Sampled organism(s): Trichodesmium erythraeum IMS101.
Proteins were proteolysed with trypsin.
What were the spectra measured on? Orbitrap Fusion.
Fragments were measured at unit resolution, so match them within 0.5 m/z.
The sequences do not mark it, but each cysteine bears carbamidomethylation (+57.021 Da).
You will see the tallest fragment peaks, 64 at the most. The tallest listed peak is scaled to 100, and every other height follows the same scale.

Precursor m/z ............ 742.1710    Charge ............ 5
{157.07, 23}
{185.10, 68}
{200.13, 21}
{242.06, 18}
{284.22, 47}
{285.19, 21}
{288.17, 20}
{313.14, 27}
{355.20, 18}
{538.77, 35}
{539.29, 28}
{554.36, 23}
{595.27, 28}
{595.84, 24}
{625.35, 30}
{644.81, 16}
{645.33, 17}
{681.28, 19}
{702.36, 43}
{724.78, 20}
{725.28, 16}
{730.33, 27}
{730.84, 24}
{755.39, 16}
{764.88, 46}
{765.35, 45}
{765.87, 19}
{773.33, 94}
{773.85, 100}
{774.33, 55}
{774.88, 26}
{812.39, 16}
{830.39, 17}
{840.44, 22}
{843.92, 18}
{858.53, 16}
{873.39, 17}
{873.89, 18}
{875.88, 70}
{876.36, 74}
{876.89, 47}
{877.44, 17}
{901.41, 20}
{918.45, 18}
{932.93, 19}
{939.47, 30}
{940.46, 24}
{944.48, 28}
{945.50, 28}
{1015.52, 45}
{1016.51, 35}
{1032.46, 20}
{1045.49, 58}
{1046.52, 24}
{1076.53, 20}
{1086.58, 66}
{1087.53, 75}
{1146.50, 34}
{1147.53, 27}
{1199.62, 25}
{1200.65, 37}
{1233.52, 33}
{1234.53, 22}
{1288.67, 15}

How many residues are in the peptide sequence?
The peptide is 36 residues long.

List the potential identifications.
GRPTVEAEVHLVNGSM[+15.9949]GLAQVPSGASTGSFEAHELR (99%)

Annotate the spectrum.
y1-H2O (157.07), y2 (288.17), y5^2+ (313.14), b10^2+ (538.77), y4 (554.36), b11^2+ (595.27), y5 (625.35), b12^2+ (644.81), y13^2+ (681.28), b13^2+ (702.36), y14^2+ (724.78), b14^2+ (730.33), y15^2+ (773.33), a8 (812.39), b8 (840.44), b17^2+ (875.88), y7 (901.41), b18^2+ (932.93), b9 (939.47), b20^2+ (1032.46), y9 (1045.49), y9 M+1 (1046.52), b10 (1076.53), y10 (1146.50), y10 M+1 (1147.53), y11 (1233.52), y11 M+1 (1234.53), b12 (1288.67)

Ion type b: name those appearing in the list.
b8, b9, b10, b11, b12, b13, b14, b17, b18 and b20.

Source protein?
Enolase (eno, Q110V4), residues 18 to 53.

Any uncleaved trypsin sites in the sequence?
No, none.